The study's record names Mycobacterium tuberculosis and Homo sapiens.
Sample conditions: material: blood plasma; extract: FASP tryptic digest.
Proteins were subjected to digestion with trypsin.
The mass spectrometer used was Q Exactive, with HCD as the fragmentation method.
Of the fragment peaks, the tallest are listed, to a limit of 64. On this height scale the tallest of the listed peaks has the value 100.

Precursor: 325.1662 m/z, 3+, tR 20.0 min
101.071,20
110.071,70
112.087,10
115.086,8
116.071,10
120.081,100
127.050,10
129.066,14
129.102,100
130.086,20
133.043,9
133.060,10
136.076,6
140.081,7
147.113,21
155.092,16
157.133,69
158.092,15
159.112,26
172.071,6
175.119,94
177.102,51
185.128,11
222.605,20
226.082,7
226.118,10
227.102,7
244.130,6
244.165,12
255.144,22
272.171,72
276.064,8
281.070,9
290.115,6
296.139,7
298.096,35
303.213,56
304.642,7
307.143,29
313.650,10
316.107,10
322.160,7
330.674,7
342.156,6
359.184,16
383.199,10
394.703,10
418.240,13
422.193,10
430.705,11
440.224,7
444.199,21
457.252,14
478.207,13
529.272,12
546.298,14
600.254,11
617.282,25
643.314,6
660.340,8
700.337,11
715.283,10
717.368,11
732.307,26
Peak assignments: y1 +R at 175.119 | y2 +P at 272.171 | y4 +GQ at 457.252 | y5 +C[Carbamidomethyl] at 617.282 | y6 +D at 732.307 | y7²⁺ +K at 430.705 | y1-NH3 at 158.092 | y2-NH3 at 255.144 | y3-NH3 at 383.199 | y4-NH3 at 440.224 | y5-NH3 at 600.254 | y6-NH3 at 715.283 | y7-NH3²⁺ at 422.193 | immonium Q at 101.071 | immonium R-NH3 at 112.087 | immonium C(cam) at 133.043
Candidates:
#1 IKDC[Carbamidomethyl]GQPR, firm
Modified residues: carbamidomethylation on C4
Error: -4.4 ppm
Bonds covered: 6 of 7
Protein: Complement C1r subcomponent (C1R, P00736)
Location: 373-380